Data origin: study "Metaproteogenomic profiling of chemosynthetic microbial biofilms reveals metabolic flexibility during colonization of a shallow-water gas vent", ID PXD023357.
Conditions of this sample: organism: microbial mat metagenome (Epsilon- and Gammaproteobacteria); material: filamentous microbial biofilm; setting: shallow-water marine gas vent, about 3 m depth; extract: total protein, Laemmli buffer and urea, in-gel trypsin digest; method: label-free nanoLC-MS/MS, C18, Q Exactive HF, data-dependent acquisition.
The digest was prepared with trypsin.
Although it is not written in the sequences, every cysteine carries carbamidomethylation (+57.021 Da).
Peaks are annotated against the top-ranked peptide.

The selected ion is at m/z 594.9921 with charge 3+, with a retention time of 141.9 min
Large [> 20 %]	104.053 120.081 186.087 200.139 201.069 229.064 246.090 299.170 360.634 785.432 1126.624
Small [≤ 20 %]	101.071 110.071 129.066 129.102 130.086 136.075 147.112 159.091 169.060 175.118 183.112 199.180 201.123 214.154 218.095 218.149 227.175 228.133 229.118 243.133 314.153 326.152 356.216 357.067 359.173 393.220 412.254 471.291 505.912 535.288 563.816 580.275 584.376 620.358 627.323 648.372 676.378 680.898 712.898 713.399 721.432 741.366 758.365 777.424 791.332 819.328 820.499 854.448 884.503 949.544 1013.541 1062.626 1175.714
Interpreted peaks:
147.112,y1 +K
218.149,y2 +A
535.288,y5 +GM(+15.99)I
648.372,y6 +L
785.432,y7 +H
393.220,y7 2+
884.503,y8 +V
1013.541,y9 +E
1126.624,y10 +L
563.816,y10 2+
620.358,y11 2+ +I
712.898,y13 2+ +GQ
246.090,b2 +MN
359.173,b3 +I
129.102,y1-H2O
130.086,y1-NH3
200.139,y2-H2O
201.123,y2-NH3
471.291,y5-CH4SO
584.376,y6-CH4SO
721.432,y7-CH4SO
820.499,y8-CH4SO
949.544,y9-CH4SO
1062.626,y10-CH4SO
1175.714,y11-CH4SO
680.898,y13-CH4SO 2+
229.064,b2-NH3
218.095,a2
186.087,internal-GQ
199.180,internal-IL-CO
227.175,internal-IL
228.133,internal-NI
229.118,internal-EV
243.133,internal-LE
299.170,internal-IGQ
356.216,internal-ILE
412.254,internal-IGQI
101.071,imm Q
104.053,imm M
110.071,imm H
713.399,y13 2+ isotope
Hits: {"MNIGQILEVHLGM(+15.99)IAK": "secure, 99%"}
Formula: C78H135N21O22S2; Calculated mass: 1781.9532 Da; Mass error: +0.7 ppm; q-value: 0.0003